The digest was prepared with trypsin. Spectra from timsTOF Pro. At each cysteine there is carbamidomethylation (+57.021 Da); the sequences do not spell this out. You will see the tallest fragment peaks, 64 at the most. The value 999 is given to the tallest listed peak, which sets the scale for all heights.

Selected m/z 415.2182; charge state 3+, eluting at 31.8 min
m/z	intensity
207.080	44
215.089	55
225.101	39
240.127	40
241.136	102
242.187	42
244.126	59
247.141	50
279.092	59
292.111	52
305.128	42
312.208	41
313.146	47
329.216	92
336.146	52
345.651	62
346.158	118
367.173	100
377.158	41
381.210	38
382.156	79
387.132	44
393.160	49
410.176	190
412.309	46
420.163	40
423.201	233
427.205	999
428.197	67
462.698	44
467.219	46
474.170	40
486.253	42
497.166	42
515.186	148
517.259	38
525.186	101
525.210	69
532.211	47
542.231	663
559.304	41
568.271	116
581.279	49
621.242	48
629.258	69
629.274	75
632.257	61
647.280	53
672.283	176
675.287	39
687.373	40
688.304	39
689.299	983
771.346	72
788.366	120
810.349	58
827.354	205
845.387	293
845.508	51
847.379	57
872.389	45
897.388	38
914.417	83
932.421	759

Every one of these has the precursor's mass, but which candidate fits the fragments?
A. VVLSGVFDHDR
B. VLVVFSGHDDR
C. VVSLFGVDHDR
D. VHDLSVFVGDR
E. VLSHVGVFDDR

VVLSGVFDHDR, listed as A. b and y ions matched in the spectrum: 7 for A, 2 for B, 4 for C, 0 for D and 0 for E.

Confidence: 99%
Peak assignments: 427.205: y3, 542.231: y4, 689.299: y5, 788.366: y6, 845.387: y7, 423.201: y7 2+, 932.421: y8, 410.176: y3-NH3, 336.146: y5-H2O 2+, 771.346: y6-NH3, 914.417: y8-H2O, 247.141: int VF, 515.186: int FDHD